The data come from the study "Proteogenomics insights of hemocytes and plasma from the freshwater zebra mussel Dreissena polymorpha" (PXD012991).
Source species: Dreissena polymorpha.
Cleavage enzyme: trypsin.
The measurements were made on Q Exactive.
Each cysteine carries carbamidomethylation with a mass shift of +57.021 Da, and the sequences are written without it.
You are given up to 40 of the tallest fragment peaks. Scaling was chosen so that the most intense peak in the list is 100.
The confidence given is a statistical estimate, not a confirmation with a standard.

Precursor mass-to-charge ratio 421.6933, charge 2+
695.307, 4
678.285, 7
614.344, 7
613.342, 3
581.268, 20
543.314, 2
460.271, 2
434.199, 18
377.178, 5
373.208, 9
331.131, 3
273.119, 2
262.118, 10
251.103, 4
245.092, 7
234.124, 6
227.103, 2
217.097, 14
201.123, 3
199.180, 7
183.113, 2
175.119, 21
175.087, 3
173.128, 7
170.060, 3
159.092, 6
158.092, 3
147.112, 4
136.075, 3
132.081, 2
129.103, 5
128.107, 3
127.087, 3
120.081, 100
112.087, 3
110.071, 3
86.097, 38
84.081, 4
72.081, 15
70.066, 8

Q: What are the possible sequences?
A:
- FNFGSDR 99%

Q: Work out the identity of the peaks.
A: 175.12 (y1), 377.18 (y3), 434.20 (y4), 581.27 (y5), 695.31 (y6), 262.12 (b2), 158.09 (y1-17), 273.12 (y2-17), 678.29 (y6-17), 245.09 (b2-17), 234.12 (a2), 112.09 (R-17 immonium), 120.08 (F immonium)

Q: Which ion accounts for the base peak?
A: That's F immonium at m/z 120.081, in other words the immonium ion of phenylalanine.

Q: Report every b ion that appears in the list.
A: b2.

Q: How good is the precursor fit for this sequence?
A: Calculated m/z 421.6932 implies an error of +0.2 ppm.

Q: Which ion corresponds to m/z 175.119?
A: Ion: y1. m/z: 175.119. Corresponds to the last residue (R), charge 1+.